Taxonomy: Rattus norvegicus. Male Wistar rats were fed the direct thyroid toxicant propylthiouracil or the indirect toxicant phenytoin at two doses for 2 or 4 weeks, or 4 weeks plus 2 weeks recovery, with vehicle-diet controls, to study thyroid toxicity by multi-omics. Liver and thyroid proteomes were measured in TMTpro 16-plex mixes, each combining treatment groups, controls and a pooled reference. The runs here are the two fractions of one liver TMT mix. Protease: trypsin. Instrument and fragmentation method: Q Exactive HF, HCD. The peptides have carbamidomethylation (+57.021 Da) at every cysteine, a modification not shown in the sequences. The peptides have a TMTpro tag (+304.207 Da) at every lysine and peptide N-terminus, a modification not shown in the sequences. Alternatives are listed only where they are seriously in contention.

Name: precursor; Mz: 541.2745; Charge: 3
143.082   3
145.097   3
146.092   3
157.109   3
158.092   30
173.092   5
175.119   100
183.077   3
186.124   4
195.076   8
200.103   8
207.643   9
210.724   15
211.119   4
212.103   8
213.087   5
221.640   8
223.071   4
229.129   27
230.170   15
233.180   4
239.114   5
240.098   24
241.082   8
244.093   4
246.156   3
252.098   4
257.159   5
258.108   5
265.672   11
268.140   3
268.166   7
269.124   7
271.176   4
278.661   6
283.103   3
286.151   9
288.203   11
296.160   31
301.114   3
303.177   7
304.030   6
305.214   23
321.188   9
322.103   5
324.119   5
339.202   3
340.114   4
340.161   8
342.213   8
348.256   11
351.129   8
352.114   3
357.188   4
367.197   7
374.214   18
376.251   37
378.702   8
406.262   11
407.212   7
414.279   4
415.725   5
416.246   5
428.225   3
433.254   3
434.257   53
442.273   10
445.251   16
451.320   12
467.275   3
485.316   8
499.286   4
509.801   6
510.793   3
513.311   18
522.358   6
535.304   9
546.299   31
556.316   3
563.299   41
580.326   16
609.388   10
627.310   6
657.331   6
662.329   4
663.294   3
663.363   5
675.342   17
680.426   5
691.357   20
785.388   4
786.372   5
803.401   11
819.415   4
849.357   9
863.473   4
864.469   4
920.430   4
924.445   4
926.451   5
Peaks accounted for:
y1: 175.119
b1: 434.257
b2: 563.299
y5: 546.299
y1-17: 158.092
int(EQ-18): 240.098
cleaved tag: 305.214
b3: 691.357
y3: 374.214
y6: 675.342
y4: 445.251
a1: 406.262
y7: 803.401
y2-17: 286.151
a2: 535.304
int(AQ): 200.103
y2: 303.177
y6-18: 657.331
int(EQ): 258.108
a3: 663.363
y7-17: 786.372
int(TA): 173.092
y7-18: 785.388
b4: 819.415
y3-17: 357.188
y1-18: 157.109
int(TA-28): 145.097
y4-17: 428.225
int(AA): 143.082
Likeliest peptide: EEQQQETAAQR (confident)
Modifications: only the fixed ones
Molecular formula: C59[13C]7H109N19[15N]2O26
Explained intensity: 48%
From protein: ERO1-like protein alpha (Ero1a, Q8R4A1)
Protein positions: 24-34
Measured neutral mass: 1620.802 Da
Termini: one end was not made by the enzyme